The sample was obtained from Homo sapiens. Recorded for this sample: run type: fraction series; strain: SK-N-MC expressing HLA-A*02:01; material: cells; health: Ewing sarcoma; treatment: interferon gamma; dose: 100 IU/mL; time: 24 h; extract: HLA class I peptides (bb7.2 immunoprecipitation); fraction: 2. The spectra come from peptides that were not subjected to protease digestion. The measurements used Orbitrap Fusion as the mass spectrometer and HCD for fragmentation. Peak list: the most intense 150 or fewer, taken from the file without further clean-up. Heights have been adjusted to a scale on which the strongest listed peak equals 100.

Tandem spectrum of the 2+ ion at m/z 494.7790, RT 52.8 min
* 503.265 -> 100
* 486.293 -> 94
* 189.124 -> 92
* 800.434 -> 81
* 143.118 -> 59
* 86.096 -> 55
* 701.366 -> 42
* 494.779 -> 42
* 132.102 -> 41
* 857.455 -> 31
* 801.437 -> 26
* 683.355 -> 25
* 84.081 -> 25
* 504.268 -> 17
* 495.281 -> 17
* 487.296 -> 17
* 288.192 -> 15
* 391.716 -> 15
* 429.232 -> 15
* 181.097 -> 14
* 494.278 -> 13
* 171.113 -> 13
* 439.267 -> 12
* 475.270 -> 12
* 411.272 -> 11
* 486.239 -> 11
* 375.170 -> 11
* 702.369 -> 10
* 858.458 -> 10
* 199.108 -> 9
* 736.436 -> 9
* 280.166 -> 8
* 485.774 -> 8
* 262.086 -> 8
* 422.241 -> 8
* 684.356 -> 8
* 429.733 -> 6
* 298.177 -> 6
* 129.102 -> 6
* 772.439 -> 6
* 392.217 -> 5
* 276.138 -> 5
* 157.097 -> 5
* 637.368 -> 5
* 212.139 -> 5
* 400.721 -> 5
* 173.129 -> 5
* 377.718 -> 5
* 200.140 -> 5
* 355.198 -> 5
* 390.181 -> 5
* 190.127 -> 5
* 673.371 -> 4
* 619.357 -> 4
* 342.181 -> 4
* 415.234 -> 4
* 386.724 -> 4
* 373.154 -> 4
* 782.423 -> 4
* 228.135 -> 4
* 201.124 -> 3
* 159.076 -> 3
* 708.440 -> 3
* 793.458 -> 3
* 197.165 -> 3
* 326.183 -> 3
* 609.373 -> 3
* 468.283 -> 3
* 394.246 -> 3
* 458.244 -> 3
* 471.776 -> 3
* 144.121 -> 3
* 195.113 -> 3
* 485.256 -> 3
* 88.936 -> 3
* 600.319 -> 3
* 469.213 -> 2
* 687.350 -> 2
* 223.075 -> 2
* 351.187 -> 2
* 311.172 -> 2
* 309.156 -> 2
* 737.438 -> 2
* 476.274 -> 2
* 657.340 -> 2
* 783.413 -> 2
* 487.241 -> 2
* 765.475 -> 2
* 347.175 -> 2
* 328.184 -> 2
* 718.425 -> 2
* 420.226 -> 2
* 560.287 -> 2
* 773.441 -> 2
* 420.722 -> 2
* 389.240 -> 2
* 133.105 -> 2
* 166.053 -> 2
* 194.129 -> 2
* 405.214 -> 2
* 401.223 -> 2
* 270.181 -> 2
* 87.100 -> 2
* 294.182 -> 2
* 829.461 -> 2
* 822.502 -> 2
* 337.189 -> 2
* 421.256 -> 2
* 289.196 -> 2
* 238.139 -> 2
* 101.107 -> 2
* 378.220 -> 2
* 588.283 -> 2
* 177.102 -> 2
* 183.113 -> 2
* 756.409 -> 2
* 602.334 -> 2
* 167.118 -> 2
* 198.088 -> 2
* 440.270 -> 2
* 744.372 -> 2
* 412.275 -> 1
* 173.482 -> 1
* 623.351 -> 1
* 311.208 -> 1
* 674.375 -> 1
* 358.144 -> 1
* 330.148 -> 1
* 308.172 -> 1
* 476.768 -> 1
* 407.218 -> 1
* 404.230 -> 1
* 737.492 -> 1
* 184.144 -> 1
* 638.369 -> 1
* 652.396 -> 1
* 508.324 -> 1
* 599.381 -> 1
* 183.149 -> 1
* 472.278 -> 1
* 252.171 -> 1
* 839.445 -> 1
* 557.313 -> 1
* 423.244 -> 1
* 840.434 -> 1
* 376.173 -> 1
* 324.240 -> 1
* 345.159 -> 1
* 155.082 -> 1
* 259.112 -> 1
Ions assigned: 132.102 = y1+, 189.124 = y2+, 288.192 = y3+, 389.240 = y4+, 486.293 = y5+, 599.381 = y6+, 276.138 = b2+, 390.181 = b3+, 503.265 = b4+, 600.319 = b5+, 701.366 = b6+, 351.187 = b6++, 800.434 = b7+, 400.721 = b7++, 857.455 = b8+, 429.232 = b8++, 171.113 = y2-H2O+, 270.181 = y3-H2O+, 468.283 = y5-H2O+, 212.139 = b2-CH4SO+, 259.112 = b2-NH3+, 326.183 = b3-CH4SO+, 373.154 = b3-NH3+, 439.267 = b4-CH4SO+, 485.256 = b4-H2O+, 486.239 = b4-NH3+, 637.368 = b6-CH4SO+, 683.355 = b6-H2O+, 342.181 = b6-H2O++, 736.436 = b7-CH4SO+, 782.423 = b7-H2O+, 783.413 = b7-NH3+, 391.716 = b7-H2O++, 793.458 = b8-CH4SO+, 839.445 = b8-H2O+, 840.434 = b8-NH3+, 420.226 = b8-H2O++, 420.722 = b8-NH3++, 101.107 = a1+, 475.270 = a4+, 673.371 = a6+, 772.439 = a7+, 829.461 = a8+, 485.774 = precursor-H2O++, 494.779 = precursor++, 129.102 = internal VG-CO, 157.097 = internal VG, 173.129 = internal TV-CO, 181.097 = internal PT-H2O, 183.113 = internal TV-H2O, 199.108 = internal PT, 200.140 = internal NI-CO, 201.124 = internal TV, 228.135 = internal NI, 262.086 = internal M[Oxidation]N, 280.166 = internal PTV-H2O, 298.177 = internal PTV, 355.198 = internal PTVG, 375.170 = internal M[Oxidation]NI, 84.081 = imm. K-NH3, 86.096 = imm. L/I, 87.100 = imm. L/I iso1, 133.105 = y1+ iso1, 190.127 = y2+ iso1, 289.196 = y3+ iso1, 376.173 = internal M[Oxidation]NI iso1, 392.217 = b7-H2O++ iso1, 401.223 = b7++ iso1, 429.733 = b8++ iso1, 440.270 = b4-CH4SO+ iso1, 476.274 = a4+ iso1, 487.241 = b4-NH3+ iso1, 487.296 = y5+ iso1, 495.281 = precursor++ iso1, 504.268 = b4+ iso1, 638.369 = b6-CH4SO+ iso1, 674.375 = a6+ iso1, 684.356 = b6-H2O+ iso1, 702.369 = b6+ iso1, 737.438 = b7-CH4SO+ iso1, 773.441 = a7+ iso1, 801.437 = b7+ iso1, 858.458 = b8+ iso1
Top candidate: KM[Oxidation]NIPTVGI (high, 99%)
Mods: oxidation on M2
Error: +1.2 ppm
Intensity explained: 83%
Bonds covered: 7 of 8
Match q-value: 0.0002
Precursor neutral mass: 987.543 Da